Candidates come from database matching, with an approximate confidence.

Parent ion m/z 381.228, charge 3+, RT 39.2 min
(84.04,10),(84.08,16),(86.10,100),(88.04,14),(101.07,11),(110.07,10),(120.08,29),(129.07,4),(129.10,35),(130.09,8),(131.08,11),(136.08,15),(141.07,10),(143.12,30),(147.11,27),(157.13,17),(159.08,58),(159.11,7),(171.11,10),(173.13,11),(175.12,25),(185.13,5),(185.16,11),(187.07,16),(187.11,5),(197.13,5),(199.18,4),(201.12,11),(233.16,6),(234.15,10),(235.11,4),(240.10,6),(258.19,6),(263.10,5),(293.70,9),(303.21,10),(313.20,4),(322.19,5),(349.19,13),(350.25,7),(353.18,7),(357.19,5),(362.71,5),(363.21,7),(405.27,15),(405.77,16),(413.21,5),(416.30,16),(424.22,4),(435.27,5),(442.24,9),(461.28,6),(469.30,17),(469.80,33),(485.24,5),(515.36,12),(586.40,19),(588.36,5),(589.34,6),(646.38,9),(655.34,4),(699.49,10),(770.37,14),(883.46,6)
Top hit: DAQQLAVIKR, 99%
Modified residues: none; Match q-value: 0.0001; Order taken from the database: D1-A2
Peak identities:
175.12  y1
303.21  y2
416.30  y3
515.36  y4
258.19  y4++
586.40  y5
293.70  y5++
699.49  y6
350.25  y6++
187.07  b2
405.77  y7-NH3++
469.80  y8-NH3++
88.04  a1
159.08  a2
143.12  internal-AV-CO
157.13  internal-LA-CO
171.11  internal-AV
185.13  internal-LA
84.04  immonium Q-NH3
84.08  immonium K-NH3
86.10  immonium L/I
101.07  immonium Q

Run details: Digestion enzyme: trypsin.